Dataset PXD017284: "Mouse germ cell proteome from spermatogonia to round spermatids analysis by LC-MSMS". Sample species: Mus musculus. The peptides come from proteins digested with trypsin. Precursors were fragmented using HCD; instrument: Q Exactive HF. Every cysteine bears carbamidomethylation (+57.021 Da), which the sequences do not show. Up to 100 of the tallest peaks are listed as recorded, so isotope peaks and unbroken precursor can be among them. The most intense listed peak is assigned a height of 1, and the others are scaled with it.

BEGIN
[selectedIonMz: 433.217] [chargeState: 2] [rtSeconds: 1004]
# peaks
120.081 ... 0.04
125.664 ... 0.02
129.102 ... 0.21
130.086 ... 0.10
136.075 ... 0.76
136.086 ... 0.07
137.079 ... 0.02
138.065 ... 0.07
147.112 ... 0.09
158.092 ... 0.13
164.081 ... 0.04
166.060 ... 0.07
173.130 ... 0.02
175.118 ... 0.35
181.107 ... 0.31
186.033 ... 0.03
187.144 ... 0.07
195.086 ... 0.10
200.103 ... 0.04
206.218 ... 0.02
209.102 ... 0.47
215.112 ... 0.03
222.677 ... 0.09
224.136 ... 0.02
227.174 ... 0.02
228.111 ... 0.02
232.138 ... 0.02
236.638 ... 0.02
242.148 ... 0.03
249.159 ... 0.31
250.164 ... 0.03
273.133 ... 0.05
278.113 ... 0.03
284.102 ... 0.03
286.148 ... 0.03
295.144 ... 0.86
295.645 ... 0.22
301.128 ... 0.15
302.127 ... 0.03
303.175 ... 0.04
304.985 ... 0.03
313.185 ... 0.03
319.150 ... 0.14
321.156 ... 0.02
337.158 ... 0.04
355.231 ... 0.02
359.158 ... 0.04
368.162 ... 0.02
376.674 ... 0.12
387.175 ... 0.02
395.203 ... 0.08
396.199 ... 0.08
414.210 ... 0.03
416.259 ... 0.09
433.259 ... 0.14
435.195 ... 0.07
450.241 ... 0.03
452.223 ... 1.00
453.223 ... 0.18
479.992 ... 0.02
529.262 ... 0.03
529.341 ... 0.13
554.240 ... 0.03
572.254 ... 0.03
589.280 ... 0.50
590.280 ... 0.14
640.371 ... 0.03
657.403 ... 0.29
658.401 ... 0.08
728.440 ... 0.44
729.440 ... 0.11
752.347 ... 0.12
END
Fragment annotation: y1 (175.12) | y3 (395.20) | y4 (452.22) | y5 (589.28) | y5^2+ (295.14) | y6 (752.35) | y6^2+ (376.67) | b3 (414.21) | y1-NH3 (158.09) | y2-NH3 (321.16) | y4-NH3 (435.20) | y5-NH3 (572.25) | y6-NH3^2+ (368.16) | b3-H2O (396.20) | b6-H2O^2+ (337.16) | a2 (249.16) | internal-HG (195.09) | internal-YH-CO (273.13) | internal-GGY (278.11) | internal-YH (301.13) | immonium Y (136.08) | immonium Y 13C (137.08) | a2 13C (250.16) | y5^2+ 13C (295.65) | y4 13C (453.22) | y5 13C (590.28)
Rank 1: LYHGGYR
Posterior probability: 99%
Modified residues: none; Calculated mass: 864.4242 Da; Matched intensity: 59%; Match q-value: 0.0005; Residues whose order the peaks leave open: G5-Y6
Probable co-eluting peptide: HAQIIAGR [z=2] - b2 (209.10) | y2 (232.14) | y3 (303.18) | y4 (416.26) | b4 (450.24) | y5 (529.34) | y6 (657.40) | y7 (728.44)